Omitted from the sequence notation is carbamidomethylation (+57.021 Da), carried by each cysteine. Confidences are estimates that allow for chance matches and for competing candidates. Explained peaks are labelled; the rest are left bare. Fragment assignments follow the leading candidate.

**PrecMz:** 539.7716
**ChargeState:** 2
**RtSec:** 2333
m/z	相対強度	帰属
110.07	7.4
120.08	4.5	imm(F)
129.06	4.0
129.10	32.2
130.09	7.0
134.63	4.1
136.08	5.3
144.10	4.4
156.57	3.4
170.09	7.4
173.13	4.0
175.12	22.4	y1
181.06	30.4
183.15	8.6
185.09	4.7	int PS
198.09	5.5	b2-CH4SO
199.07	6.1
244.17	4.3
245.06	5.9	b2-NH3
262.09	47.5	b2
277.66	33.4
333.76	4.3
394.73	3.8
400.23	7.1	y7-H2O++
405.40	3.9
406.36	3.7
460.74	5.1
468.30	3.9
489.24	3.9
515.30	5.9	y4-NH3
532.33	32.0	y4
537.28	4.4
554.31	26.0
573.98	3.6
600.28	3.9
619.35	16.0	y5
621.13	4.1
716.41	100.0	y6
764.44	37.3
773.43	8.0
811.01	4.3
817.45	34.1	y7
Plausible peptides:
- NM[Oxidation]TPSPFLR 99%
Molecular formula: C47H75N13O14S; Calculated monoisotopic mass: 1077.5277 Da; Precursor error: +0.9 ppm; Share of listed intensity explained: 50%; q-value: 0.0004; Organism: Homo sapiens; Order taken from the database: N1-M2, P6-L8

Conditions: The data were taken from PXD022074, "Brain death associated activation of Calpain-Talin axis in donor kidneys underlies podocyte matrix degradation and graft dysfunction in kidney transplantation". Derived from Homo sapiens. Recorded for this sample: run type: fraction series; material: kidney cortex biopsy, pooled; fraction: gel slice 20. Peptides were produced with trypsin as the protease. What were the spectra measured on? Q Exactive HF.